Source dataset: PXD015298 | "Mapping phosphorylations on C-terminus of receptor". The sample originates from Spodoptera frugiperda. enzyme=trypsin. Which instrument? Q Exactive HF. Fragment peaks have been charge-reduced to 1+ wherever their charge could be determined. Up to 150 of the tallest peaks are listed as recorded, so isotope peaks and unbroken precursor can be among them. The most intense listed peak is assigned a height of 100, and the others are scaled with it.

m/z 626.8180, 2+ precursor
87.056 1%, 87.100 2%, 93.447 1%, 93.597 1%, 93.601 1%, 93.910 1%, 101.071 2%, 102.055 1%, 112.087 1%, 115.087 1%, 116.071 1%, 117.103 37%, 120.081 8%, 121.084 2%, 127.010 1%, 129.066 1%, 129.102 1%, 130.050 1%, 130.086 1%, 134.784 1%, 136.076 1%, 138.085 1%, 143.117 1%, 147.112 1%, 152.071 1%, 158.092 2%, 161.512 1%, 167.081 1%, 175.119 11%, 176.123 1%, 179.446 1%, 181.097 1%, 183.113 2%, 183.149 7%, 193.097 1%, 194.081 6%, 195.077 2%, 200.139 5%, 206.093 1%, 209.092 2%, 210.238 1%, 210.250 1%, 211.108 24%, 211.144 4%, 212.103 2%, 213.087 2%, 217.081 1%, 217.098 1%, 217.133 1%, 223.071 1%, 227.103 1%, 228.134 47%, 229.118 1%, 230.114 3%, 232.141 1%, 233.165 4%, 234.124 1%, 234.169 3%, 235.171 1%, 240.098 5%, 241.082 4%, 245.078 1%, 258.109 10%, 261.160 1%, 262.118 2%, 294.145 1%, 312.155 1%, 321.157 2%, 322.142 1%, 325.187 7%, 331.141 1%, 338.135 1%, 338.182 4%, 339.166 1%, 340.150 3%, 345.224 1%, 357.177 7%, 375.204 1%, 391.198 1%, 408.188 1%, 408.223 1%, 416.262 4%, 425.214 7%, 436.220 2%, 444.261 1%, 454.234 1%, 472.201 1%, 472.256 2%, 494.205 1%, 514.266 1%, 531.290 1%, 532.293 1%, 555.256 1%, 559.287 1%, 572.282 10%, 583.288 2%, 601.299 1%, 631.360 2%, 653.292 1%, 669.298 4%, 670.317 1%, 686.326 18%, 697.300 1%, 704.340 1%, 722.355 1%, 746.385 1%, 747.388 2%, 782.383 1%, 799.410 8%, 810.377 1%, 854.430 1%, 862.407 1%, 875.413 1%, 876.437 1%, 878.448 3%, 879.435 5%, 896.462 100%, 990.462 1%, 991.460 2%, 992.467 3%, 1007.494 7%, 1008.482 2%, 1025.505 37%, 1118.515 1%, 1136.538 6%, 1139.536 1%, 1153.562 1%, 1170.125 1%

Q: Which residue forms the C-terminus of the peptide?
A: Arginine, R.

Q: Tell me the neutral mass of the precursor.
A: 1251.621 Da [(m/z − 1.00728) × 2].

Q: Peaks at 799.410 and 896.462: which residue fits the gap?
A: Peak-to-peak difference 97.052; matches proline (P), residue mass 97.053.

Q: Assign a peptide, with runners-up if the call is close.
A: VQEPLNFSYR
Confidence in the match: 99%
Not ruled out: none found

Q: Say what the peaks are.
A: y(1) at 175.12 | y(2) at 338.18 | y(3) at 425.21 | y(4) at 572.28 | y(5) at 686.33 | y(6) at 799.41 | y(7) at 896.46 | y(8) at 1025.51 | y(9) at 1153.56 | b(2) at 228.13 | b(3) at 357.18 | b(4) at 454.23 | y(1)-NH3 at 158.09 | y(2)-NH3 at 321.16 | y(3)-NH3 at 408.19 | y(4)-NH3 at 555.26 | y(5)-NH3 at 669.30 | y(6)-NH3 at 782.38 | y(7)-H2O at 878.45 | y(7)-NH3 at 879.44 | y(8)-H2O at 1007.49 | y(8)-NH3 at 1008.48 | y(9)-NH3 at 1136.54 | b(2)-NH3 at 211.11 | b(3)-H2O at 339.17 | b(3)-NH3 at 340.15 | b(4)-H2O at 436.22 | a(2) at 200.14 | int. PL-CO at 183.15 | int. EP-H2O at 209.09 | int. PL at 211.14 | int. EP at 227.10 | int. QE-CO at 230.11 | int. NF-CO at 234.12 | int. QE-H2O at 240.10 | int. QE at 258.11 | int. NF at 262.12 | int. PLN at 325.19 | int. LNF at 375.20 | int. PLNF at 472.26 | int. PLNFS at 559.29 | int. PLNFSY at 722.36 | imm(N) at 87.06 | imm(Q) at 101.07 | imm(E) at 102.06 | imm(R-NH3) at 112.09 | imm(F) at 120.08 | imm(Y) at 136.08 | imm(F)+i at 121.08 | y(1)+i at 176.12

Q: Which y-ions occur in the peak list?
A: y1, y2, y3, y4, y5, y6, y7, y8 and y9.

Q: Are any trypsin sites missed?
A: It has none.